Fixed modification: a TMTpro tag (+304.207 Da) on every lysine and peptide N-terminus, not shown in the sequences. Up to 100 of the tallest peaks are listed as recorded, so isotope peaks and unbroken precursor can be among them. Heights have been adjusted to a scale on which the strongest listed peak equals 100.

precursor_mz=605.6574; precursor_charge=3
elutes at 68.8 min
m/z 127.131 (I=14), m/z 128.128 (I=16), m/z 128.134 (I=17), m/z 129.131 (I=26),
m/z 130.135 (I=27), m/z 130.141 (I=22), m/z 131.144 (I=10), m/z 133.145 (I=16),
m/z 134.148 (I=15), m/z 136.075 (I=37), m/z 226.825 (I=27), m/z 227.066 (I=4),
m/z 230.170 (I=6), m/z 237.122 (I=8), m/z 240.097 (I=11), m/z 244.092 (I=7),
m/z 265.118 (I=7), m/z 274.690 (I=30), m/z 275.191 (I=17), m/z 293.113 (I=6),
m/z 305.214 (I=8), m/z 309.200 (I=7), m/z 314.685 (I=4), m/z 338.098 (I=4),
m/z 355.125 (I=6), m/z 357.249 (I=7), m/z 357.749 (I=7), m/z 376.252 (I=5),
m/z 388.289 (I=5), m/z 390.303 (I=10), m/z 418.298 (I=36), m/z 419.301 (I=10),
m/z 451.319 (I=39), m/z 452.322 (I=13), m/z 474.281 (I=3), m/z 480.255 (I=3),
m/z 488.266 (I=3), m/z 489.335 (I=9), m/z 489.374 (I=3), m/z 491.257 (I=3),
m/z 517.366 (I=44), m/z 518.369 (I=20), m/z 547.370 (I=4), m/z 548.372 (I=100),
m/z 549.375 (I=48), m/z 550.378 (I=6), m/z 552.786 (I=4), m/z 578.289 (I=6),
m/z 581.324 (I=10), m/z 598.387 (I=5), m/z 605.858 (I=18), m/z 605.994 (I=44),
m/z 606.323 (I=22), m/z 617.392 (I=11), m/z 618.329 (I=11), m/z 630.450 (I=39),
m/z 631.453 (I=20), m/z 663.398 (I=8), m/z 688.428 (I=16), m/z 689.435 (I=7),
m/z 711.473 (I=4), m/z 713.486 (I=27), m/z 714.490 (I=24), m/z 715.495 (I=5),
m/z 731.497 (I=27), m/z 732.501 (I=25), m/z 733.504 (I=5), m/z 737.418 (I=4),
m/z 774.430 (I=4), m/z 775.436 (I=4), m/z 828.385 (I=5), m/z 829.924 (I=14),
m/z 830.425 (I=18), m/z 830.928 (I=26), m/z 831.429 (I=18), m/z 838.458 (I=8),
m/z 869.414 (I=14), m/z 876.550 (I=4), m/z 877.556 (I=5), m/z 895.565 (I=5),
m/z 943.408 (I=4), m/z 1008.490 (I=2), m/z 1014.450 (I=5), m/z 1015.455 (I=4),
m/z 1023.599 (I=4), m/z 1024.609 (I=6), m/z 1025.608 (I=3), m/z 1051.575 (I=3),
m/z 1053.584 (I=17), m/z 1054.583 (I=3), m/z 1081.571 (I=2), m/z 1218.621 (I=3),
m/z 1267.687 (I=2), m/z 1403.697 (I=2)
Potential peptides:
1) ALQAIADSYSSTQR	0.90
Modifications: only the fixed ones
Formula: C71[13C]7H128N20[15N]2O27
Monoisotopic mass: 1813.9495 Da
Precursor error: +0.5 ppm
Share of listed intensity explained: 22%
Backbone bonds with an ion: 9 of 13
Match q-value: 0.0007
Protein: Poxvirus G6 (Bd3605, Q6MHE4)
Protein positions: 196-209
Residues whose order the peaks leave open: S8-Y9, S11-R14
Annotated peaks: 136.08 (Imm-Y); 130.14 (reporter); 129.13 (reporter); 130.14 (reporter); 128.13 (reporter); 688.43 (b4); 133.15 (reporter); 128.13 (reporter); 134.15 (reporter); 127.13 (reporter); 617.39 (b3); 131.14 (reporter); 489.34 (b2); 305.21 (whole tag); 689.44 (b4+i); 578.29 (y5); 1014.45 (y9); 828.39 (y7); 376.25 (b1); 1015.46 (y9+i); 943.41 (y8); 491.26 (y4)

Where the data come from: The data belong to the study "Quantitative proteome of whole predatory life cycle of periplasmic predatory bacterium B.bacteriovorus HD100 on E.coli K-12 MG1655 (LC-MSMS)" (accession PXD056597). Sampled organism(s): Bdellovibrio bacteriovorus HD100. Recorded for this sample: strain: HD100 and K-12 MG1655; material: cell pellet; genotype: wild type; medium: Ca/HEPES buffer. Digestion was done with trypsin. Spectrometer: Orbitrap Fusion Lumos.